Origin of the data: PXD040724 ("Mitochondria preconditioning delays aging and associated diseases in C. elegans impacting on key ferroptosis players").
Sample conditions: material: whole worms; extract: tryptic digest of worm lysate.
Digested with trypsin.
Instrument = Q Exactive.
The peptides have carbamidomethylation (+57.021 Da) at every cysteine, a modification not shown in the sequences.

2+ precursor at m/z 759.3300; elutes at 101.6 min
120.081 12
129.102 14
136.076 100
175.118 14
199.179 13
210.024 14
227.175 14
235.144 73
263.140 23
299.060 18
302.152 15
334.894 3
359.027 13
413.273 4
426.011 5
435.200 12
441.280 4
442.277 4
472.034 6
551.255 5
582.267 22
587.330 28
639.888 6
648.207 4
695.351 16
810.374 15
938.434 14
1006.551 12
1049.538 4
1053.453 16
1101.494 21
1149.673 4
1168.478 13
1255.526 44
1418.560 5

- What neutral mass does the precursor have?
  It is 1516.645 Da, since (m/z − 1.00728) × 2 gives that value.

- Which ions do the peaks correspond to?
  120.081 = imm(F), 136.076 = imm(Y), 175.118 = y1, 235.144 = a2, 263.140 = b2, 435.200 = y3, 582.267 = y4, 695.351 = y5, 810.374 = y6, 938.434 = y7, 1053.453 = y8, 1168.478 = y9, 1255.526 = y10, 1418.560 = y11

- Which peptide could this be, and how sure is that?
  VYSDDQDLFEMR (confidence 99%)

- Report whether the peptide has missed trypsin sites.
  There are none.

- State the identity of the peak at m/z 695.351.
  m/z 695.351 is assigned as y5, that is, the last 5 residues (LFEMR), charge 1+.

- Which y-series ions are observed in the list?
  y1, y3, y4, y5, y6, y7, y8, y9, y10 and y11.